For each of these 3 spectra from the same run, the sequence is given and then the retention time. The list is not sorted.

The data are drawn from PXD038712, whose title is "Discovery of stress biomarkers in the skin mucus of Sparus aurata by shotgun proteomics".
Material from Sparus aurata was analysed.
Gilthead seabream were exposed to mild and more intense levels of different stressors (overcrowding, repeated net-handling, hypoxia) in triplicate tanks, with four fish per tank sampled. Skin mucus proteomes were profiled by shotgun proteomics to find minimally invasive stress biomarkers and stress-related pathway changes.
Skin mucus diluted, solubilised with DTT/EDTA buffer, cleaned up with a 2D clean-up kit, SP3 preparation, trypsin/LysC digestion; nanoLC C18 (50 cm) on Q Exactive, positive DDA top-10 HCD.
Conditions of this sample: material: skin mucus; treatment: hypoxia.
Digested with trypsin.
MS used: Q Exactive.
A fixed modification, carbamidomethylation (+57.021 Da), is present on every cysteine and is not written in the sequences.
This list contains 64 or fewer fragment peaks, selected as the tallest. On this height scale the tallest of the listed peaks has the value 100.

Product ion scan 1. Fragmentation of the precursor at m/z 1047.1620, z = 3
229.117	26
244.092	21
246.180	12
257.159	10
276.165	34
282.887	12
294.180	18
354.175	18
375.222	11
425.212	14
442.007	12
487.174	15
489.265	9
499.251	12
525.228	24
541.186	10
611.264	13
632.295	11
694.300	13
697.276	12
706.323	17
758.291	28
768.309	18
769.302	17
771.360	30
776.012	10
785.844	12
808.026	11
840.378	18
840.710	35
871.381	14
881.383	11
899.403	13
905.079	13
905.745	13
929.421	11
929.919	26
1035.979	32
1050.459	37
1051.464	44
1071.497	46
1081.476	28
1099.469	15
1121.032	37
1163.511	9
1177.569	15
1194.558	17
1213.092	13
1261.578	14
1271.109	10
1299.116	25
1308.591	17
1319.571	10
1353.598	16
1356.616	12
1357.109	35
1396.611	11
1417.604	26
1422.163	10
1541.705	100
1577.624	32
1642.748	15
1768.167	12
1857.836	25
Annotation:
y2 +VK	246.18
y3 +E	375.22
y6 +SED	706.32
y9 +SCK	1081.48
y10 +L	1194.56
y13 +PSY	1541.71
y13++	771.36
y14 +T	1642.75
y16 +SQ	1857.84
y16++	929.42
y19++ +GGV	1035.98
y20++ +A	1071.50
y21++ +V	1121.03
y22++ +L	1177.57
y23++ +A	1213.09
y25++ +GD	1299.12
b2 +EV	229.12
b9	899.40
b5-H2O	525.23
b7-H2O	697.28
b8-H2O	768.31
b8-NH3	769.30
internal NE	244.09
Putative peptide: EVANEGDALVAGGVSQTPSYLSCKSEDEVK - 99%
Elution time: 90.9 minutes

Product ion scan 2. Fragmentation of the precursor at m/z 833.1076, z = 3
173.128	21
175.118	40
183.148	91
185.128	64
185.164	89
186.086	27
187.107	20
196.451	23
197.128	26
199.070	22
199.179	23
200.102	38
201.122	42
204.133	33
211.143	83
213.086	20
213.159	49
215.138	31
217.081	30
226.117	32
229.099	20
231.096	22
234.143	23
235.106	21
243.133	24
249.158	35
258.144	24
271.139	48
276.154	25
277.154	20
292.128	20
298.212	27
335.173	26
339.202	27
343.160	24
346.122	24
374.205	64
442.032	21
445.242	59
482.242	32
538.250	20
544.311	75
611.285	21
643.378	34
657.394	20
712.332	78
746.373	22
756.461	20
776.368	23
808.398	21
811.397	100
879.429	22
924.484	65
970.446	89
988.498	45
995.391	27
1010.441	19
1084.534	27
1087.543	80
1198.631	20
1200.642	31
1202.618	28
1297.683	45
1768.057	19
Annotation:
y2 +GK	204.13
y3 +M	335.17
y4 +F	482.24
y5 +E	611.29
y6 +T	712.33
y7 +V	811.40
y8 +I	924.48
y9 +Y	1087.54
b2 +LV	213.16
b6	657.39
b7 +V	756.46
b11	1200.64
y2-NH3	187.11
a2	185.16
internal SEE	346.12
internal PLY	374.21
internal PLYA	445.24
internal PLYAV	544.31
internal PLYAVV	643.38
Putative peptide: LVPLYAVVSEEPIYIVTEFMGK - 90%
Elution time: 155.4 minutes

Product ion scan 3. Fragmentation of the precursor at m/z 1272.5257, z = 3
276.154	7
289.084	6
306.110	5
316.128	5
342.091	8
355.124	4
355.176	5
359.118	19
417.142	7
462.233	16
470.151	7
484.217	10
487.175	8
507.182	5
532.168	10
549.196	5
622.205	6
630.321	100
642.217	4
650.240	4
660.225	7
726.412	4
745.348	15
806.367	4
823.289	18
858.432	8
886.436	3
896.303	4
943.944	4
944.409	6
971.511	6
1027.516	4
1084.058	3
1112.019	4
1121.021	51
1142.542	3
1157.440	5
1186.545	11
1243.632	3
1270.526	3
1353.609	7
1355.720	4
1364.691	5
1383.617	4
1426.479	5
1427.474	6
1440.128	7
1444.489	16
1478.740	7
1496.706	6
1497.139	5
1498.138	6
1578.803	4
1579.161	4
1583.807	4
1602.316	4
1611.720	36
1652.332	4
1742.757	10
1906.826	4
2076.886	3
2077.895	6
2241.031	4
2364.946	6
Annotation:
y2 +EK	276.15
y3 +W	462.23
y5 +PA	630.32
y6 +D	745.35
y7 +L	858.43
y8 +L	971.51
y11 +RDL	1355.72
y14++ +DWD	886.44
y15++ +D	943.94
y18 +PQE	2241.03
y18++	1121.02
y19++ +M	1186.55
y22++ +GNY	1353.61
y25++ +DGD	1497.14
b2 +(+42.01)-MD	289.08
b3 +Q	417.14
b4 +D	532.17
b5 +Q	660.23
b6 +Y	823.29
b12	1444.49
y18-H2O++	1112.02
b5-H2O	642.22
b12-H2O	1426.48
b12-NH3	1427.47
internal WE	316.13
internal PAW	355.18
internal DQD	359.12
internal PAWE	484.22
internal DQDQ	487.18
Putative peptide: (+42.01)-MDQDQYDGDGNYMPQEDDWDRDLLLDPAWEK - 99%
Elution time: 147.6 minutes